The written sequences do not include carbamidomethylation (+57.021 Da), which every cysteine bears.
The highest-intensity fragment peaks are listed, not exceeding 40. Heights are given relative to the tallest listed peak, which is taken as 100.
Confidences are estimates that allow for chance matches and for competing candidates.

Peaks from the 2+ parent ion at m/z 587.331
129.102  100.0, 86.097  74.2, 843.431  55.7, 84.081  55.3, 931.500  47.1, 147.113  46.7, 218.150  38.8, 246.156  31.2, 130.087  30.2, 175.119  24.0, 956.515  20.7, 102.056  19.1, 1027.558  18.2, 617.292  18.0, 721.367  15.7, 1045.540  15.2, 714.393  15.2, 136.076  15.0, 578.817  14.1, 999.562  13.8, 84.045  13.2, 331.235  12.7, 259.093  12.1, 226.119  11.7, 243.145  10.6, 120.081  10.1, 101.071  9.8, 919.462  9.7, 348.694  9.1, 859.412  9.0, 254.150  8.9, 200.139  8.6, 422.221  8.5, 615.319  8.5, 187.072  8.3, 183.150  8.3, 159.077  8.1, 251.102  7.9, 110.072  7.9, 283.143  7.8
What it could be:
* RANSVSVELAK [99%]
Modifications: none | Calculated mass: 1172.6513 Da | From protein: Methyl accepting chemotaxis protein (mcp, Q1D8X3) | Species: Myxococcus xanthus | Neutral mass: 1172.647 Da | Residues the ladder does not order: R1-S6
Fragment ions: 147.113: y1, 218.150: y2, 331.235: y3, 615.319: b6, 714.393: b7, 843.431: b8, 422.221: b8(2+), 956.515: b9, 1027.558: b10, 129.102: y1-18, 130.087: y1-17, 200.139: y2-18, 999.562: y10-18, 348.694: b7-18(2+), 578.817: precursor-17(2+), 84.045: Imm-E-18, 84.081: Imm-K-17, 86.097: Imm-L/I, 102.056: Imm-E

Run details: Sample organism: Myxococcus xanthus DK 1622. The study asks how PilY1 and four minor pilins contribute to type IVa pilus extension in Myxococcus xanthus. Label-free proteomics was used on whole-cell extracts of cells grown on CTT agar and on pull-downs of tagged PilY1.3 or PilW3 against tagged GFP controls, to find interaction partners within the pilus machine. Sample conditions: strain: DK1622 derivative. The peptides come from proteins digested with trypsin. Tandem mass spectra were obtained on Q Exactive.